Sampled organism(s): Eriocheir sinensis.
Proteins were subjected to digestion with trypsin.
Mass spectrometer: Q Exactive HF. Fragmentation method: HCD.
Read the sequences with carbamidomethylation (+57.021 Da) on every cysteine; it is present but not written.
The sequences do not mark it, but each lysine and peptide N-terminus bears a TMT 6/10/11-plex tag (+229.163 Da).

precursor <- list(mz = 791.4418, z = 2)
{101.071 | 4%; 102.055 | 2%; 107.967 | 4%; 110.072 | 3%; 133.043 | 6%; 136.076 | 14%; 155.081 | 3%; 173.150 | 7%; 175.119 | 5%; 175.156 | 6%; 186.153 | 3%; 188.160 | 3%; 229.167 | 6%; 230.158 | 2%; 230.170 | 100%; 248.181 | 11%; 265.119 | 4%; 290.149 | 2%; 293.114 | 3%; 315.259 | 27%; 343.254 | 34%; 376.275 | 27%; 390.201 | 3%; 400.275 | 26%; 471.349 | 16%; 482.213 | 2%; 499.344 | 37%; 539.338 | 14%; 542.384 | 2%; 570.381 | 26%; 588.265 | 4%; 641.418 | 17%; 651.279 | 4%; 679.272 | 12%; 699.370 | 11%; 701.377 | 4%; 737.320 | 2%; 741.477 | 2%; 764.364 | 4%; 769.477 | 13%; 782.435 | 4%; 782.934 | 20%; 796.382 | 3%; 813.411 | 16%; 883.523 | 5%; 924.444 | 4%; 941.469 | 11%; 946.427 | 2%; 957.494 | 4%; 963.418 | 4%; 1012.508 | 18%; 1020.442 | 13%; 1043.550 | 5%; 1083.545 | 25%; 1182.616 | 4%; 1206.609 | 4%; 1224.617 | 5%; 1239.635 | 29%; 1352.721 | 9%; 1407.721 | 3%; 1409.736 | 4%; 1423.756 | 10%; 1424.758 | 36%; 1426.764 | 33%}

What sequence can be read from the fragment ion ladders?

The precursor at m/z 791.4418, charge 2+, has a neutral mass of 1580.869 Da.

y series, read from the C-terminus, beginning at water plus a proton (19.018):
y1 376.275: +357.257 = K(+229.16)
y2 539.338: +163.063 = Y
y3 699.370: +160.032 = C(+57.02)
y4 813.411: +114.041 = N
y5 941.469: +128.058 = Q
y6 1012.508: +71.039 = A
y7 1083.545: +71.037 = A
y8 1182.616: +99.071 = V
y9 1239.635: +57.019 = G
From the last y ion to the whole peptide (MH+): 342.24 = L/I with the terminal +229.16

b ions: N-terminus first, starting mass one proton (1.007):
b1 343.254: +342.247 = L/I with the terminal +229.16
b2 400.275: +57.021 = G
b3 499.344: +99.069 = V
b4 570.381: +71.037 = A
b5 641.418: +71.037 = A
b6 769.477: +128.059 = Q
b7 883.523: +114.046 = N
b8 1043.550: +160.027 = C(+57.02)
b9 1206.609: +163.059 = Y
Last b ion to MH+ minus water: 357.26 = K(+229.16)

The peptide in the match is IGVAAQNCYK, at 1580.875 Da by calculation. The masses do not tell L from I, so that choice is not read from the ladders.

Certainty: 99%
Peak annotations: 101.071: immonium Q, 133.043: immonium C(cam), 136.076: immonium Y, 230.170: intact tag, 315.259: a1, 343.254: b1, 376.275: y1, 400.275: b2, 471.349: a3, 499.344: b3, 539.338: y2, 542.384: a4, 570.381: b4, 641.418: b5, 699.370: y3, 741.477: a6, 769.477: b6, 782.435: precursor-H2O²⁺, 782.934: precursor-NH3²⁺, 796.382: y4-NH3, 813.411: y4, 883.523: b7, 924.444: y5-NH3, 941.469: y5, 1012.508: y6, 1043.550: b8, 1083.545: y7, 1182.616: y8, 1206.609: b9, 1239.635: y9